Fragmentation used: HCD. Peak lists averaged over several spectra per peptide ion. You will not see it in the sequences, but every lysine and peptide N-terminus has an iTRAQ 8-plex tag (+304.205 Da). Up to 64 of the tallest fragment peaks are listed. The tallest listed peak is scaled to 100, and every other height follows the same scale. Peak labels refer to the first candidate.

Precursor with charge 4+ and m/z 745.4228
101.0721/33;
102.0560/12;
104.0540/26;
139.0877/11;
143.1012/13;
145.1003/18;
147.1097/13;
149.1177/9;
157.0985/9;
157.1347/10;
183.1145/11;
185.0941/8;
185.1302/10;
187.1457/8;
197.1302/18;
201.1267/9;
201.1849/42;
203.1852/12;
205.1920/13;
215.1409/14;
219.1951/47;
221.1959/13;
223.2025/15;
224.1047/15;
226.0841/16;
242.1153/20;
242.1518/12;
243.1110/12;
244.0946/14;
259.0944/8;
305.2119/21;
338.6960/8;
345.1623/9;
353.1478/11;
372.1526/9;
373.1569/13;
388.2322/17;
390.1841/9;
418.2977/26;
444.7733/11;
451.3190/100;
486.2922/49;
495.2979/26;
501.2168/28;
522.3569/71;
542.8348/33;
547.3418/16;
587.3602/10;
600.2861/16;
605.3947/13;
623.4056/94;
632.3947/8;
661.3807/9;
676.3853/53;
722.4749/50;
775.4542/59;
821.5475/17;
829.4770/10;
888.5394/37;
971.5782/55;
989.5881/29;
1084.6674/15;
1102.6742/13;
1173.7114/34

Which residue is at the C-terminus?
Lysine (K).

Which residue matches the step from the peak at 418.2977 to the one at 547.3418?
A gap of 129.0441 fits glutamate (E), residue mass 129.0426.

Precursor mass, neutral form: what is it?
2977.662 Da, the result of (m/z minus 1.00728) times 4.

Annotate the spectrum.
y1	451.3190
y2	522.3569
y3	623.4056
y4	722.4749
y5	821.5475
y10²⁺	661.3807
b1	418.2977
b2	547.3418
b3	676.3853
b4	775.4542
b5	888.5394
b6	989.5881
b7	1102.6742
b8	1173.7114
y3-H2O	605.3947
b6-H2O	971.5782
b7-H2O	1084.6674
int(PS-CO)	157.0985
int(LA-CO)	157.1347
int(VT-H2O)	183.1145
int(PS)	185.0941
int(LA)	185.1302
int(LT-CO)	187.1457
int(LT-H2O)	197.1302
int(VT)	201.1267
int(LT)	215.1409
int(PSG-H2O)	224.1047
int(NE-H2O)	226.0841
int(PSG)	242.1153
int(LQ)	242.1518
int(QN)	243.1110
int(NE)	244.0946
int(EE)	259.0944
int(QNE)	372.1526
int(PSGM)	373.1569
int(PSGMQ)	501.2168
int(PSGMQV)	600.2861
imm. Q	101.0721
imm. E	102.0560
imm. M	104.0540
whole tag	305.2119

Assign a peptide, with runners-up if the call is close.
1. IEEVLTLALQNEPSGMQVVTAK, secure